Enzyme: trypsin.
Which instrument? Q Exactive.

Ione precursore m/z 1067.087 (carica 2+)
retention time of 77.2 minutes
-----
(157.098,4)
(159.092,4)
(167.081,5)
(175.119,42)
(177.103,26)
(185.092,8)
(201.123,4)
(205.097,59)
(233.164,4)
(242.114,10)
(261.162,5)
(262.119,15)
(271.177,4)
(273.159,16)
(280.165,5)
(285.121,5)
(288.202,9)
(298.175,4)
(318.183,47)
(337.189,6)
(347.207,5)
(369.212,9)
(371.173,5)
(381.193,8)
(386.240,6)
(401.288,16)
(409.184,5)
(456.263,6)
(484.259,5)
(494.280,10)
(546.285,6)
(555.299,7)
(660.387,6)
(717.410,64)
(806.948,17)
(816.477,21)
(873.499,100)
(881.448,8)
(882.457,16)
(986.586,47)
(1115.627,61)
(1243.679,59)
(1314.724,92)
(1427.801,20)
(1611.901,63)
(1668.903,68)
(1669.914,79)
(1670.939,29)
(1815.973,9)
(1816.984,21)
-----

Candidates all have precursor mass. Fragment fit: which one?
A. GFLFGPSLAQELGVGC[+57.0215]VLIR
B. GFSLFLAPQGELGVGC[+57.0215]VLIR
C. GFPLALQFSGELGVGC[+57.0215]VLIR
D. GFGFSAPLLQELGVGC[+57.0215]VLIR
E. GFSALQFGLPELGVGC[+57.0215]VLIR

A
Tally of matched b and y ions: 17 for A, 10 for B, 10 for C, 13 for D and 10 for E.

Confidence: firm
Labelled peaks: [(157.098, "internal GV"), (167.081, "internal PS-18"), (175.119, "y1"), (177.103, "a2"), (185.092, "internal PS"), (201.123, "internal SL"), (205.097, "b2"), (233.164, "internal FL-28"), (242.114, "internal GPS"), (261.162, "internal FL"), (271.177, "y2-17"), (280.165, "internal PSL-18"), (288.202, "y2"), (298.175, "internal PSL"), (318.183, "b3"), (369.212, "internal PSLA"), (401.288, "y3"), (660.387, "y5"), (717.410, "y6"), (816.477, "y7"), (873.499, "y8"), (986.586, "y9"), (1115.627, "y10"), (1243.679, "y11"), (1314.724, "y12"), (1427.801, "y13"), (1611.901, "y15"), (1668.903, "y16"), (1669.914, "y16 13C"), (1815.973, "y17")]